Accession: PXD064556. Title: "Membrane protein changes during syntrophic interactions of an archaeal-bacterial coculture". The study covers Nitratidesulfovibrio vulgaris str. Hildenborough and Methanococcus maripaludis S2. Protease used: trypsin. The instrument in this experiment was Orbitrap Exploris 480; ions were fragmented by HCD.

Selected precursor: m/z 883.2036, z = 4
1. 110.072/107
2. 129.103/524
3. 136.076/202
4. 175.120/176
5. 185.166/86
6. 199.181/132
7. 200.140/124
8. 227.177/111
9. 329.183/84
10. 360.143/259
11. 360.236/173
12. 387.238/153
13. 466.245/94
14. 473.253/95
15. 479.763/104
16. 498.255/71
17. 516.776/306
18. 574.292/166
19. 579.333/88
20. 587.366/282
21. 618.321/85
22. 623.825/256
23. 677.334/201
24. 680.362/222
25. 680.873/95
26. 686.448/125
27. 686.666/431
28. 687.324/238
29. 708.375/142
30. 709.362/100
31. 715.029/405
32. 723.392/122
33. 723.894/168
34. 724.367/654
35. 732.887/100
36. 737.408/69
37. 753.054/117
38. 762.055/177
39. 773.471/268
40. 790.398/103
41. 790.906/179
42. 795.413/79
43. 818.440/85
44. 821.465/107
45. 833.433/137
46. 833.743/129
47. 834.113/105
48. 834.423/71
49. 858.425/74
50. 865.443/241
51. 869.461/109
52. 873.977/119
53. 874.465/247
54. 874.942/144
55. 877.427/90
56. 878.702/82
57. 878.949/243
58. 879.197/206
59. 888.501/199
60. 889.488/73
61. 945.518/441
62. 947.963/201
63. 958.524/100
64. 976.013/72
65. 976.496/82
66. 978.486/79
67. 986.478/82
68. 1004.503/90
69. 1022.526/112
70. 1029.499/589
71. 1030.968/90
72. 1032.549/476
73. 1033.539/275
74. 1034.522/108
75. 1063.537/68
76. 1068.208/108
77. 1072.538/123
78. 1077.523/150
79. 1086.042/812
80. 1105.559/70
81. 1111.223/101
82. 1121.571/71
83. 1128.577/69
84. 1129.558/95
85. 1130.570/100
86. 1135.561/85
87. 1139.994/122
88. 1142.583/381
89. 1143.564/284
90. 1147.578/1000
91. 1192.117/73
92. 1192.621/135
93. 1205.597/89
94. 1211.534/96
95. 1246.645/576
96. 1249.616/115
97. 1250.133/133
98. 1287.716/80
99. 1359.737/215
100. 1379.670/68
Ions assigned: 110.072 [H immonium], 136.076 [Y immonium], 175.120 [y1], 199.181 [internal II-28], 200.140 [b2], 227.177 [internal II], 329.183 [b3], 360.236 [y3], 387.238 [y7(2+)], 466.245 [b4], 473.253 [y9(2+)], 479.763 [b8(2+)], 516.776 [y10(2+)], 574.292 [y11(2+)], 579.333 [b5], 587.366 [y5], 618.321 [b10(2+)], 623.825 [y12(2+)], 680.362 [y13(2+)], 686.448 [y6], 686.666 [b16(3+)], 708.375 [b6], 723.894 [b12-18(2+)], 724.367 [b17(3+)], 732.887 [b12(2+)], 762.055 [b18(3+)], 773.471 [y7], 790.398 [b13(2+)], 790.906 [b13(2+) iso1], 818.440 [y15(2+)], 821.465 [b7], 833.433 [b20(3+)], 865.443 [y29(4+)], 873.977 [y16-18(2+)], 874.465 [y16-17(2+)], 874.942 [b14-17(2+)], 878.702 [parent-18(4+)], 878.949 [parent-17(4+)], 879.197 [parent-17(4+) iso1], 888.501 [y8], 945.518 [y9], 947.963 [b15(2+)], 958.524 [b8], 976.013 [y17(2+)], 1029.499 [b16(2+)], 1032.549 [y10], 1033.539 [y18(2+)], 1077.523 [b17-17(2+)], 1086.042 [b17(2+)], 1121.571 [b9], 1129.558 [y11-18], 1130.570 [y11-17], 1142.583 [b18(2+)], 1147.578 [y11], 1192.117 [b19(2+)], 1192.621 [b19(2+) iso1], 1246.645 [y12], 1249.616 [b20(2+)], 1359.737 [y13]
Candidate: AKEHLELHYNTKDWEYIIVDSGDSVNIGKR
Reliability: low
Competing matches: AKEHLELHYNTKDWEYILVDSGDSVNIGKR - low
Mass alone cannot separate the I and L versions.